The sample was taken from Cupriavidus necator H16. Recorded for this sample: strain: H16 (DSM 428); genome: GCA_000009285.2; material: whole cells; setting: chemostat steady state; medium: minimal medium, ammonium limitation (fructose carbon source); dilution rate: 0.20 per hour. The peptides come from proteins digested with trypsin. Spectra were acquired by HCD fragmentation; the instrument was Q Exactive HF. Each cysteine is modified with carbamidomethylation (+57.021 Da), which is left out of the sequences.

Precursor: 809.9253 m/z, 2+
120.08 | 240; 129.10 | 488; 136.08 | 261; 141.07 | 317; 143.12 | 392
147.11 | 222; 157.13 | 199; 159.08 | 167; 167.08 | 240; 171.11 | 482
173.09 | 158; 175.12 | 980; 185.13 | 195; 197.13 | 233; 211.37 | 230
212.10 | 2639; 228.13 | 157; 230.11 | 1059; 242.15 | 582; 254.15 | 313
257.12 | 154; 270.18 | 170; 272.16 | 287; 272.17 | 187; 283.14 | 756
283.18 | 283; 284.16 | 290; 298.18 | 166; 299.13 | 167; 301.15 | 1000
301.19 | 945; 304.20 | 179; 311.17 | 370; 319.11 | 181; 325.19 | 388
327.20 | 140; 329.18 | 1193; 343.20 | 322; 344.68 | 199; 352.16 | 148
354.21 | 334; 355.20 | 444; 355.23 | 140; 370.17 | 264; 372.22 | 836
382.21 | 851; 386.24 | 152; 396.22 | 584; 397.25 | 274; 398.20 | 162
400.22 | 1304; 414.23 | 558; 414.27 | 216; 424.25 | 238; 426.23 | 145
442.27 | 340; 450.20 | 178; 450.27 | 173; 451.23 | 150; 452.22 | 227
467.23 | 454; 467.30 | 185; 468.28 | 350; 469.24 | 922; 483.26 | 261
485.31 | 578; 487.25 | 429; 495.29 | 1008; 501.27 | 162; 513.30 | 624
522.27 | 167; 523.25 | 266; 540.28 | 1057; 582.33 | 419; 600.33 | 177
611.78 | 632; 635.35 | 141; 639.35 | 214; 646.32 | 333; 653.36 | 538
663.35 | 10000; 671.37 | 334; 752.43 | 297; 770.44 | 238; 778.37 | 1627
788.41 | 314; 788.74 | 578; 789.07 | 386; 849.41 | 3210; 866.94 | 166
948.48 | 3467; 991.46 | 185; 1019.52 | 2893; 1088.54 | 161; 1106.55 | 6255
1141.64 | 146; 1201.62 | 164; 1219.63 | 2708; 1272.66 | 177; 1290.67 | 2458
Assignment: GTAVALSAVADPVYER, probability 99%
Molecular formula: C71H115N19O24 | Calculated monoisotopic mass: 1617.8362 Da | Precursor error: -0.1 ppm | Explained intensity: 75% | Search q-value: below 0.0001 | Precursor neutral mass: 1617.836 Da
Fragment ions:
- 175.12: y_1 +R
- 467.23: y_3 +YE
- 663.35: y_5 +PV
- 778.37: y_6 +D
- 849.41: y_7 +A
- 948.48: y_8 +V
- 1019.52: y_9 +A
- 1106.55: y_10 +S
- 1219.63: y_11 +L
- 1290.67: y_12 +A
- 159.08: b_2 +GT
- 230.11: b_3 +A
- 329.18: b_4 +V
- 400.22: b_5 +A
- 513.30: b_6 +L
- 600.33: b_7 +S
- 671.37: b_8 +A
- 770.44: b_9 +V
- 450.20: y_3-NH3
- 646.32: y_5-NH3
- 1088.54: y_10-H2O
- 1201.62: y_11-H2O
- 1272.66: y_12-H2O
- 141.07: b_2-H2O
- 212.10: b_3-H2O
- 311.17: b_4-H2O
- 382.21: b_5-H2O
- 495.29: b_6-H2O
- 582.33: b_7-H2O
- 653.36: b_8-H2O
- 752.43: b_9-H2O
- 301.19: a_4
- 372.22: a_5
- 485.31: a_6
- 143.12: int. AV-CO
- 157.13: int. AL-CO
- 171.11: int. AV
- 173.09: int. TA
- 185.13: int. AL
- 197.13: int. PV
- 242.15: int. AVA
- 343.20: int. TAVA
- 355.23: int. AVAL
- 136.08: Imm-Y